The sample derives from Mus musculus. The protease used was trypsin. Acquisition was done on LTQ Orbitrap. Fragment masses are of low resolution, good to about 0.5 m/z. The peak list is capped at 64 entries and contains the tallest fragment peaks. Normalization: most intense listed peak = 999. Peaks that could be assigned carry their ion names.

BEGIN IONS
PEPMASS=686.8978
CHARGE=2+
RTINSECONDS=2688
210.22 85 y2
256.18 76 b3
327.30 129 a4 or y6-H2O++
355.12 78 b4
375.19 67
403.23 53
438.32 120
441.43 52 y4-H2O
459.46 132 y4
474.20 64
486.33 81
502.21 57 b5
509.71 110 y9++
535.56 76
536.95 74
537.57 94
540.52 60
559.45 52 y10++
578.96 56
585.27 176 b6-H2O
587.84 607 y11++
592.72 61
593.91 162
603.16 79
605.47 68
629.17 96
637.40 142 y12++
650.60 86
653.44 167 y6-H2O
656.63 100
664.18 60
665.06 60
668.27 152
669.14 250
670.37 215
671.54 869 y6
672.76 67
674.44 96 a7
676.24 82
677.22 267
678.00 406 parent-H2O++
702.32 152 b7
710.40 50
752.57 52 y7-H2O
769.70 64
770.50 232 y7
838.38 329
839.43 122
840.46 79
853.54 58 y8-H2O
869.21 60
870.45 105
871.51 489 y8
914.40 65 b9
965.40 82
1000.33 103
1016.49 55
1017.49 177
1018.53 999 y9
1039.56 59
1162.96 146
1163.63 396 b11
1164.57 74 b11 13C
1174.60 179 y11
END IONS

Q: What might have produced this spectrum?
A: {"VVGVFTVPDK(+6)DGK(+6)": "99%"}

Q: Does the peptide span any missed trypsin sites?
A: Missed cleavages: none.